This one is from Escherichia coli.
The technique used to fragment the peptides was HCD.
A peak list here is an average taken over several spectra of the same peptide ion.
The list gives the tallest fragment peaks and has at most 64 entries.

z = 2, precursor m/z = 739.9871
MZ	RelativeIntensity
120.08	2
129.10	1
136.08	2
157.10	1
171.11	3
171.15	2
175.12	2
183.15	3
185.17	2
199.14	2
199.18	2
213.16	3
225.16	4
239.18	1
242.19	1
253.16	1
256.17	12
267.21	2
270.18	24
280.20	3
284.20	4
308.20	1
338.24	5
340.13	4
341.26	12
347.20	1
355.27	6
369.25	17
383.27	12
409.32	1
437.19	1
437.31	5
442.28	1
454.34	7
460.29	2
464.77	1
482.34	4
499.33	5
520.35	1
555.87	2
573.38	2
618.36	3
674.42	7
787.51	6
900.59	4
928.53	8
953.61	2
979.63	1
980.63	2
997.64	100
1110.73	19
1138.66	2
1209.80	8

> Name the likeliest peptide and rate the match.
LGVVLPLLTILTAR
Estimated probability: 0.99
Alternatives: none

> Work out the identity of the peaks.
129.10 internal GV-CO; 157.10 internal GV; 171.11 b2; 171.15 internal VV-CO; 175.12 y1; 185.17 internal VL-CO; 199.14 internal VV; 213.16 internal VL; 242.19 a3; 256.17 internal GVV; 270.18 b3; 341.26 a4; 347.20 y3; 369.25 b4; 437.31 internal LPLL; 442.28 y4-H2O; 454.34 a5; 460.29 y4; 482.34 b5; 499.33 y9 2+; 555.87 y10 2+; 573.38 y5; 674.42 y6; 787.51 y7; 900.59 y8; 979.63 y9-H2O; 997.64 y9; 1110.73 y10; 1209.80 y11

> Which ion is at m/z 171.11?
That peak, m/z 171.11, is b2: the first 2 residues (LG), charge 1+.

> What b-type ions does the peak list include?
b2, b3, b4 and b5.

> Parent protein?
Cytochrome bd-I ubiquinol oxidase subunit 2 (cydB, P0ABK2), residues 271 to 284.

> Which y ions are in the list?
y1, y3, y4, y5, y6, y7, y8, y9, y10 and y11.